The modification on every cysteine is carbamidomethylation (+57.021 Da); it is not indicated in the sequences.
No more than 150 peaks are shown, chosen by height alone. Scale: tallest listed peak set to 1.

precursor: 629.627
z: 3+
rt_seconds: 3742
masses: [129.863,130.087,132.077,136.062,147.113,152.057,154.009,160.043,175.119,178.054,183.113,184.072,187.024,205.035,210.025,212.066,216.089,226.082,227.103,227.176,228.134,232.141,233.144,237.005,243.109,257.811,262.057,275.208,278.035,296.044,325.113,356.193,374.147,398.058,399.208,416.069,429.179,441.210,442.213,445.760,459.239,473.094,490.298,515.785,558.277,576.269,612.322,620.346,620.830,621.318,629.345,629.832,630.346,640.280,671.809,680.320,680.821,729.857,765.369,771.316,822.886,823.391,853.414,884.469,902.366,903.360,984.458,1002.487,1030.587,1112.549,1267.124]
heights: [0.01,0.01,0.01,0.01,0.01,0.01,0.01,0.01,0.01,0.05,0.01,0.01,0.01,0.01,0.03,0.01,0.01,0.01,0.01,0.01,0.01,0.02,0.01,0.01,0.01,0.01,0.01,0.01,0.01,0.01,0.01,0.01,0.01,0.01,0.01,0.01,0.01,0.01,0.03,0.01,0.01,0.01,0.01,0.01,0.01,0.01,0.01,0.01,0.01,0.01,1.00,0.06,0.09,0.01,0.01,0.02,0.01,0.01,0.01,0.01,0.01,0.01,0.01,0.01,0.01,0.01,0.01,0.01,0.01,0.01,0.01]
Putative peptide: NQDAVDELNTCHTNKK
Confidence: very high, 99%
Modified residues: only the fixed ones; Intensity explained: 7%; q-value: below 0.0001; From protein: Glycerol-3-phosphate dehydrogenase [NAD(P)+] (gpsA, P64190); Position in protein: 33-48; Order taken from the database: N1-Q2, D6-E7, N9-H12, T13-N14
Annotated peaks: 130.087 is y_1-NH3+ | 147.113 is y_1+ | 226.082 is b_2-NH3+ | 243.109 is b_2+ | 275.208 is y_2+ | 429.179 is b_4+ | 490.298 is y_4+ | 558.277 is y_9++ | 671.809 is y_11-NH3++ | 680.320 is y_11++ | 680.821 is y_11++ isotope | 729.857 is y_12++ | 765.369 is y_13++ | 822.886 is y_14++ | 823.391 is y_14++ isotope | 984.458 is y_8-H2O+ | 1002.487 is y_8+

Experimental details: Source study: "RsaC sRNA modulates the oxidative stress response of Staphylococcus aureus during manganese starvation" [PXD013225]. The sample was obtained from Staphylococcus aureus. The sample: material: cytoplasmic proteins; method: label-free nanoLC-MS/MS. The sample was digested using trypsin.